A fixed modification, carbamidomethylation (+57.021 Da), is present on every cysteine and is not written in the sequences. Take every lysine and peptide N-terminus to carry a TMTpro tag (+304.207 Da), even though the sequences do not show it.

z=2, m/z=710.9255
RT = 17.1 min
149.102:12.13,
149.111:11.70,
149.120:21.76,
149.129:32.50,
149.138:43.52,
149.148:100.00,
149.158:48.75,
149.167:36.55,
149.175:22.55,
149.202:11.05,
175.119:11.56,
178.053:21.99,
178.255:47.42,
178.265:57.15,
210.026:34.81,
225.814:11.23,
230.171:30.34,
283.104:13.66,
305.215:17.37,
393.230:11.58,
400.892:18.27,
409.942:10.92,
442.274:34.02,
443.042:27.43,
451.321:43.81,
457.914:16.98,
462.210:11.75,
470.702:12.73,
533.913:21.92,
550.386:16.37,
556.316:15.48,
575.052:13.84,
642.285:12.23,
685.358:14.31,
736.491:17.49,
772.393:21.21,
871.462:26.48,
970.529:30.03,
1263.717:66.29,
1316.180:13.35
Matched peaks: whole tag (305.215), b1+ (442.274), y1+ (451.321), y2+ (550.386), b2+ (556.316), b3+ (685.358), y4+ (736.491), b4+ (772.393), b5+ (871.462), b6+ (970.529)
Interpretation: HNESVVK [0.99]
Modifications: only the fixed ones; Chemical formula: C50[13C]14H107N13[15N]4O18; Theoretical neutral mass: 1419.8331 Da; Matched intensity: 23%; Bond coverage: 6 of 6; Observed mass: 1419.836 Da; Order not fixed by the main ion series: none

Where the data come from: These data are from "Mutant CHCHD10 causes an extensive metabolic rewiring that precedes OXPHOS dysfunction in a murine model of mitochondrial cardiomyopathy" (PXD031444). Origin (species): Mus musculus. The sample: material: heart. The proteins had been digested by trypsin. Acquisition details: instrument Orbitrap Fusion Lumos, fragmentation HCD.